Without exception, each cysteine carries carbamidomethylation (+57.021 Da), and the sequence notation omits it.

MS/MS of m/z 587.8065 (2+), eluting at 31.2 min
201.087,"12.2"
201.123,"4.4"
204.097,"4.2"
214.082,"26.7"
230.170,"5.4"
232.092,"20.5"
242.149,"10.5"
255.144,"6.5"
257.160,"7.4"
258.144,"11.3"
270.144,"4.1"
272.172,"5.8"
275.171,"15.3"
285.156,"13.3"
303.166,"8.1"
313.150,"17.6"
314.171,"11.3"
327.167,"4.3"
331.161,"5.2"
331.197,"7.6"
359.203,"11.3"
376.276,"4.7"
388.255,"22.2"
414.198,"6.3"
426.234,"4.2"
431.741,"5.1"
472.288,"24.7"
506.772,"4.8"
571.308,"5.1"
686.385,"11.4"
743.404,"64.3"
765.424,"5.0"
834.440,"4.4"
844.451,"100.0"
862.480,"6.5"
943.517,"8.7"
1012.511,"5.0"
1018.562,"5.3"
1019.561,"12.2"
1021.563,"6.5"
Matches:
  SGSVTGVDLSPR	0.99
Mods: none
Calculated mass: 1173.5990 Da
Precursor mass error: -0.4 ppm
Bonds covered: 7 of 11
Protein's organism: Chaetomium thermophilum
Measured neutral mass: 1173.598 Da
Stretches of unproven order: S1-S3, V7-D8, P11-R12
Matched peaks: 201.123: internal VT | 204.097: a3 | 214.082: b3-H2O | 232.092: b3 | 255.144: y2-NH3 | 258.144: internal VTG | 272.172: y2 | 303.166: a4 | 313.150: b4-H2O | 331.161: b4 | 359.203: y3 | 414.198: b5-H2O | 472.288: y4 | 506.772: y10-H2O(2+) | 686.385: y6 | 743.404: y7 | 844.451: y8 | 943.517: y9

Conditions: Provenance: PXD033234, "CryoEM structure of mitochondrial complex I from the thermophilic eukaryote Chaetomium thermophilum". The sample derives from Thermochaetoides thermophila. Conditions of this sample: material: purified mitochondrial complex I. For digestion, trypsin was used. The measurements used Orbitrap Fusion Lumos as the mass spectrometer and HCD for fragmentation.